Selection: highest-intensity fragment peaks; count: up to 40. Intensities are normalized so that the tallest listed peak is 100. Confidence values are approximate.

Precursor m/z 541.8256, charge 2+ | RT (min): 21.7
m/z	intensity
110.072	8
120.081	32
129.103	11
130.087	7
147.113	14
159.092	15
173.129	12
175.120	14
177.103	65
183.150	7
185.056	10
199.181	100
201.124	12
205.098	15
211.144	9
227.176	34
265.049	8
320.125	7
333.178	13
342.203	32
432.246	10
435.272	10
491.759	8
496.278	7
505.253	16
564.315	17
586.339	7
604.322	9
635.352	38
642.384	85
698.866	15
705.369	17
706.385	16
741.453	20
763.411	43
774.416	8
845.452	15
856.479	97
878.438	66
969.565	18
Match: LLDVPLVGEK
Confidence: 99%
Monoisotopic mass: 1081.6383 Da; Mass error: -1.5 ppm; Explained intensity: 49%; Backbone bonds with an ion: 7 of 9; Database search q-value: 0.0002; Protein's organism: Vibrio cholerae; Neutral mass: 1081.637 Da; Order not fixed by the main ion series: P5-L6, G8-E9
Assigned peaks: [(129.103, "y1-H2O"), (130.087, "y1-NH3"), (147.113, "y1"), (183.150, "internal PL-CO"), (199.181, "a2"), (211.144, "internal PL"), (227.176, "b2"), (333.178, "y3"), (342.203, "b3"), (432.246, "y4"), (496.278, "internal PLVGE"), (642.384, "y6"), (741.453, "y7"), (856.479, "y8"), (969.565, "y9")]

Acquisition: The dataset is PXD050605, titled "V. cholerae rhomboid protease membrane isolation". The sample was obtained from Vibrio cholerae O1 biovar El Tor str. N16961. The sample: strain: N16961; material: membrane fraction; fraction: gel band 10. Proteolysis was carried out with trypsin. Mass spectrometer used: Orbitrap Fusion Lumos.